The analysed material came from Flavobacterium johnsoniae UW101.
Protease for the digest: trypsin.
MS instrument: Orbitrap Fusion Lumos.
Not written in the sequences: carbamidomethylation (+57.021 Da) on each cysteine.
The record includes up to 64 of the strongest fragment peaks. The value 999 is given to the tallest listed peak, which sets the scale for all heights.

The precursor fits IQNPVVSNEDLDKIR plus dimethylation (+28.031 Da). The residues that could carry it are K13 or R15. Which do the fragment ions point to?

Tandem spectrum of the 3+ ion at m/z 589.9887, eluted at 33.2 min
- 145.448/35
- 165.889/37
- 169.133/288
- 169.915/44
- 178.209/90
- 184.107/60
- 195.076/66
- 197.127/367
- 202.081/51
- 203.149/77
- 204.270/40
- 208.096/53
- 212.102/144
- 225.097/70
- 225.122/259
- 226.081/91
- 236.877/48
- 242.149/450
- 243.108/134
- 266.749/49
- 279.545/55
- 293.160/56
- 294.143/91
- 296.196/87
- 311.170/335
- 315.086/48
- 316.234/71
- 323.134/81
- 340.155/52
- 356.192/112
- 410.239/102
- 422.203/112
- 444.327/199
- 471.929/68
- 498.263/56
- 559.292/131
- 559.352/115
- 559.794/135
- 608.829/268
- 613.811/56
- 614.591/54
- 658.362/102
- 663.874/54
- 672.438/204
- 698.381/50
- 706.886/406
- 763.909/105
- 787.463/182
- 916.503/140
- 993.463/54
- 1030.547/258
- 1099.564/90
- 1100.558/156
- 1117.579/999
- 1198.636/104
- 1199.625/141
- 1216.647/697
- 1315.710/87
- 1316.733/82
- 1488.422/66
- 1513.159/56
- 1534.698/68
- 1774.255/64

Site assignment: R15 (IQNPVVSNEDLDKIR[Dimethyl]). The observation of y1 at 203.149 and y2 at 316.234 is consistent with R15 and inconsistent with K13.

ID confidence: high, 90%
Annotation: 169.13 is int PV-CO; 184.11 is int NP-CO; 197.13 is int PV; 202.08 is int SN; 203.15 is y1; 212.10 is int NP; 225.12 is b2-NH3; 242.15 is b2; 243.11 is int QN; 296.20 is int PVV; 311.17 is int NPV; 316.23 is y2; 356.19 is b3; 410.24 is int NPVV; 444.33 is y3; 559.29 is y9^2+; 559.35 is y4; 559.79 is y9^2+ 13C; 608.83 is y10^2+; 658.36 is y11^2+; 672.44 is y5; 698.38 is y12-NH3^2+; 706.89 is y12^2+; 763.91 is y13^2+; 787.46 is y6; 916.50 is y7; 1030.55 is y8; 1099.56 is y9-H2O; 1100.56 is y9-NH3; 1117.58 is y9; 1198.64 is y10-H2O; 1199.63 is y10-NH3; 1216.65 is y10; 1315.71 is y11